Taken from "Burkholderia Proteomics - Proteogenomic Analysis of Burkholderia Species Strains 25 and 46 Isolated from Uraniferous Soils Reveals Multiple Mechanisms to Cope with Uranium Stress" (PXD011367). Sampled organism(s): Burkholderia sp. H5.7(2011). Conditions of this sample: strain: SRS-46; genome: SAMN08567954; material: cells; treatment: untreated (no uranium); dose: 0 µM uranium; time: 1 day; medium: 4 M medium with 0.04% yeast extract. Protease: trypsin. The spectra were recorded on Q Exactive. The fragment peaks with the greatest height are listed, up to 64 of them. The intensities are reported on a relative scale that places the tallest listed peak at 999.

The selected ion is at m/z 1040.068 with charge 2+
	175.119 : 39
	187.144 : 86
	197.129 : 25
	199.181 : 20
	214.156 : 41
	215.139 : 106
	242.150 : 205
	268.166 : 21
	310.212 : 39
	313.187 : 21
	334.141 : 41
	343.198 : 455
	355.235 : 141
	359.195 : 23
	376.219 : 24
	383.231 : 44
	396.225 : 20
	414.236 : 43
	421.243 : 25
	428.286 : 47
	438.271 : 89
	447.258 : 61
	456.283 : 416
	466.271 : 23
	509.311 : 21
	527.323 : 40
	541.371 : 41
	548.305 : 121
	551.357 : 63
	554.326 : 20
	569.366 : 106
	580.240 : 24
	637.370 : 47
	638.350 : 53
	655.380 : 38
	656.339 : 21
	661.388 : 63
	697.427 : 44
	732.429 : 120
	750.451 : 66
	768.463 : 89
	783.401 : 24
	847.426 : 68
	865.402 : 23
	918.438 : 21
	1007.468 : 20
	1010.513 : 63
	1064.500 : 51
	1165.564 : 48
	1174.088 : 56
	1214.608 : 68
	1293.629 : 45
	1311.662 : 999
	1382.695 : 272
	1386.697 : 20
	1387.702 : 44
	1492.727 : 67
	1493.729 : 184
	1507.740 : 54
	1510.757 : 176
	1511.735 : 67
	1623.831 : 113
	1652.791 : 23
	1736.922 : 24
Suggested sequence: TLQLIQAPGFYDALTAQTK (99%)
PTMs: none; Molecular formula: C95H151N23O29; Calculated mass: 2078.1048 Da; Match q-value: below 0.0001; Measured neutral mass: 2078.121 Da; Order taken from the database: T1-L2, G9-F10, Y11-D12, Q17-K19
Matched peaks:
	175.119 : 39 <none>
	187.144 : 86 <a2>
	197.129 : 25 <b2-18>
	199.181 : 20 <none>
	214.156 : 41 <int(LQ-28)>
	215.139 : 106 <b2>
	242.150 : 205 <int(LQ)>
	268.166 : 21 <none>
	310.212 : 39 <none>
	313.187 : 21 <int(IQA)>
	334.141 : 41 <none>
	343.198 : 455 <b3>
	355.235 : 141 <int(LQL)>
	359.195 : 23 <y3-17>
	376.219 : 24 <y3>
	383.231 : 44 <none>
	396.225 : 20 <none>
	414.236 : 43 <int(LTAQ)>
	421.243 : 25 <none>
	428.286 : 47 <a4>
	438.271 : 89 <b4-18>
	447.258 : 61 <y4>
	456.283 : 416 <b4>
	466.271 : 23 <none>
	509.311 : 21 <none>
	527.323 : 40 <none>
	541.371 : 41 <a5>
	548.305 : 121 <y5>
	551.357 : 63 <b5-18>
	554.326 : 20 <none>
	569.366 : 106 <b5>
	580.240 : 24 <int(PGFYD)>
	637.370 : 47 <none>
	638.350 : 53 <none>
	655.380 : 38 <none>
	656.339 : 21 <y12(2+)>
	661.388 : 63 <y6>
	697.427 : 44 <b6>
	732.429 : 120 <y7>
	750.451 : 66 <b7-18>
	768.463 : 89 <b7>
	783.401 : 24 <none>
	847.426 : 68 <none>
	865.402 : 23 <none>
	918.438 : 21 <none>
	1007.468 : 20 <none>
	1010.513 : 63 <y9>
	1064.500 : 51 <none>
	1165.564 : 48 <none>
	1174.088 : 56 <none>
	1214.608 : 68 <y11>
	1293.629 : 45 <none>
	1311.662 : 999 <y12>
	1382.695 : 272 <y13>
	1386.697 : 20 <none>
	1387.702 : 44 <none>
	1492.727 : 67 <none>
	1493.729 : 184 <y14-17>
	1507.740 : 54 <none>
	1510.757 : 176 <y14>
	1511.735 : 67 <none>
	1623.831 : 113 <y15>
	1652.791 : 23 <none>
	1736.922 : 24 <y16>